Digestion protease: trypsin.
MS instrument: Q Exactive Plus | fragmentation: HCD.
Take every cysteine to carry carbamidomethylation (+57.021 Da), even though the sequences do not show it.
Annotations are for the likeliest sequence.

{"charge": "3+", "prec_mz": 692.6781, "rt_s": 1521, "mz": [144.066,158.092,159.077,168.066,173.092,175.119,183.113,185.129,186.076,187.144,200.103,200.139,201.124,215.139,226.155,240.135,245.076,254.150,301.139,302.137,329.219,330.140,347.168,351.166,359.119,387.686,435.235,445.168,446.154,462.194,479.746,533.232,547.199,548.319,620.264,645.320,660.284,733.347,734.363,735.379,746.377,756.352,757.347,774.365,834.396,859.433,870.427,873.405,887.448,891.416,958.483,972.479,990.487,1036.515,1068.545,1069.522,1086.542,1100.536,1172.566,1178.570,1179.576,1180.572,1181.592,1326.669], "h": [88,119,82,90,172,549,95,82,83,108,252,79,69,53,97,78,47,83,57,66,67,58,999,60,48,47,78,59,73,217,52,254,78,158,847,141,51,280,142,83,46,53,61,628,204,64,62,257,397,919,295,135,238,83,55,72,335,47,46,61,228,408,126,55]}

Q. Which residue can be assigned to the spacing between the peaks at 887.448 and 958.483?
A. Measured gap 71.035 versus residue mass 71.037: a match to alanine (A).

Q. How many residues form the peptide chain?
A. 20 residues in total.

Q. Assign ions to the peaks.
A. 347.168 [y3] | 891.416 [y9] | 620.264 [y6] | 774.365 [b7] | 175.119 [y1] | 887.448 [b8] | 1086.542 [b10] | 958.483 [b9] | 733.347 [y7] | 873.405 [y9-H2O] | 533.232 [y5] | 200.103 [internal-AQ] | 990.487 [y10] | 462.194 [y4] | 834.396 [y8] | 645.320 [b6] | 972.479 [y10-H2O] | 158.092 [y1-NH3] | 187.144 [internal-TI-CO] | 183.113 [internal-VT-H2O] | 159.077 [internal-GT] | 185.129 [internal-IA] | 446.154 [internal-SNDE] | 1069.522 [b10-NH3] | 201.124 [internal-VT] | 329.219 [b3] | 870.427 [b8-NH3] | 445.168 [y4-NH3] | 330.140 [y3-NH3] | 215.139 [internal-TI] | 756.352 [b7-H2O] | 479.746 [b9^2] | 359.119 [internal-NDE] | 1100.536 [y11-H2O] | 387.686 [b7^2] | 245.076 [internal-DE]

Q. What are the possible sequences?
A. KVTSNDEIAQVGTISAN[+0.9840]GDR
How sure: 0.99